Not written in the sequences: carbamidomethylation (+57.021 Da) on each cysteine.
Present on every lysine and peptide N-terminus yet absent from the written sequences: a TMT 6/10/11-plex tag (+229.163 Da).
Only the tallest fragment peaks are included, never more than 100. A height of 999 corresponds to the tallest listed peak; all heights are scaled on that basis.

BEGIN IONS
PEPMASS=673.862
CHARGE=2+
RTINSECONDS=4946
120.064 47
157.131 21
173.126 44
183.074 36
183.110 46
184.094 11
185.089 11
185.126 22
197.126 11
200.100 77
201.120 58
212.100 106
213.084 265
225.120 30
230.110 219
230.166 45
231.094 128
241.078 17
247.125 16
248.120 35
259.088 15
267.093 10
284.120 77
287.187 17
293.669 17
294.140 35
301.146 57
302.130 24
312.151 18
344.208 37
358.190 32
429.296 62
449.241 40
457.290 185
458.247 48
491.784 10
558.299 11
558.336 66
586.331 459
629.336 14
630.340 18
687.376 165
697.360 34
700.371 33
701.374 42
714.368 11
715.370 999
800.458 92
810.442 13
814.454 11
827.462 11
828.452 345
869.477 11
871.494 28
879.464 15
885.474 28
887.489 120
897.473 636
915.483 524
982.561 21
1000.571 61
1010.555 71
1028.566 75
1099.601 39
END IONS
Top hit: GGLEELSLAQT
How sure: confident
Modified residues: only the fixed ones
Chemical formula: C55[13C]4H100N13[15N]O21
Calculated mass: 1345.7292 Da
Matched intensity: 83%
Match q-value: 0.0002
Precursor neutral mass: 1345.709 Da
Stretches of unproven order: none
Peak identities:
  120.064 y1
  157.131 internal-LA-CO
  173.126 internal-LS-CO
  183.110 internal-LS-H2O
  185.126 internal-LA
  200.100 internal-AQ
  201.120 internal-LS
  230.110 y2-H2O
  230.166 intact tag
  231.094 y2-NH3
  241.078 internal-EE-H2O
  248.120 y2
  259.088 internal-EE
  287.187 b1
  301.146 y3-H2O
  302.130 y3-NH3
  344.208 b2
  429.296 a3
  457.290 b3
  558.336 a4
  586.331 b4
  687.376 a5
  697.360 b5-H2O
  715.370 b5
  800.458 a6
  810.442 b6-H2O
  828.452 b6
  887.489 a7
  897.473 b7-H2O
  915.483 b7
  1000.571 a8
  1010.555 b8-H2O
  1028.566 b8
  1099.601 b9

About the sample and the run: organism=Mus musculus. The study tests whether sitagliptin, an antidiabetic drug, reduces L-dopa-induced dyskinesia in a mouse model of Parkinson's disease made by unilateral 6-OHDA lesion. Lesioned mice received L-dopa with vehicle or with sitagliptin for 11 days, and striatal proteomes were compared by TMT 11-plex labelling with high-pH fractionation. Sample conditions: run type: fraction series; material: striatum; mixed conditions: vehicle + L-dopa and sitagliptin + L-dopa; fraction: fraction 09. Protease: trypsin. Instrument: Orbitrap Exploris 240, HCD.